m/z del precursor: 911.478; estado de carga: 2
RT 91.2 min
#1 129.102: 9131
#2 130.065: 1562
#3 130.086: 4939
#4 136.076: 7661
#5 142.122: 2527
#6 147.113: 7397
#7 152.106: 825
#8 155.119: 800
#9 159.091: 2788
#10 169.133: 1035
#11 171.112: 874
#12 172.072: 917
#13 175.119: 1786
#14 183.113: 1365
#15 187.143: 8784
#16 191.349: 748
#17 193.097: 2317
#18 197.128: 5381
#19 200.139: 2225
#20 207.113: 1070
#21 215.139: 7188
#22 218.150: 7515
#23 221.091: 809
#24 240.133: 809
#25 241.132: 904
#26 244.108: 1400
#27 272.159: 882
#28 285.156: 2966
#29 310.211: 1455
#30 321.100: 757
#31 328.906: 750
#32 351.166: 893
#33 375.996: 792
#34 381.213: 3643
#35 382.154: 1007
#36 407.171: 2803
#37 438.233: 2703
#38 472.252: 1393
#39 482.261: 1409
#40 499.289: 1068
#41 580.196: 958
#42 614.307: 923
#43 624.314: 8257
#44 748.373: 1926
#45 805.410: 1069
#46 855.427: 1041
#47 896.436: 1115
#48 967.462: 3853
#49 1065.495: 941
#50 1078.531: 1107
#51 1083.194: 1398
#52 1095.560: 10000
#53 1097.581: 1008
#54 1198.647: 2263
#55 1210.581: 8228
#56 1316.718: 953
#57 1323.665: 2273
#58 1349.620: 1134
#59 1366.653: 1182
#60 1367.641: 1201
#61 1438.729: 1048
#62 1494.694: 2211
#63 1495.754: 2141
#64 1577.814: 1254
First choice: LTLGNLDSLRDWGYAK [secure, 99%]
Share of listed intensity explained: 74%
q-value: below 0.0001
Source protein: GDP-mannose 4,6-dehydratase (gmd, A0A0B6AW76)
Taxon: Priestia megaterium
Precursor neutral mass: 1820.941 Da
Residues the ladder does not order: L1-T2, L3-N5, S8-D11
Marked peaks:
147.113 y1
218.150 y2
381.213 y3
438.233 y4
624.314 y5
1095.560 y9
1210.581 y10
1323.665 y11
215.139 b2
499.289 b5
1198.647 b11
129.102 y1-H2O
130.086 y1-NH3
200.139 y2-H2O
1078.531 y9-NH3
197.128 b2-H2O
310.211 b3-H2O
482.261 b5-NH3
187.143 a2
171.112 int. LG
172.072 int. GN
193.097 int. GY-CO
221.091 int. GY
244.108 int. WG
272.159 int. TLG
285.156 int. LGN
407.171 int. WGY
472.252 int. DSLR
136.076 immonium Y
159.091 immonium W

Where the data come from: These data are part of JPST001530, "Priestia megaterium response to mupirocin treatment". Sample source (organism): Priestia megaterium NBRC 15308 = ATCC 14581. Sample conditions: strain: NBRC 15308 (ATCC 14581). Proteins were digested with trypsin. Mass spectrometer used: Q Exactive.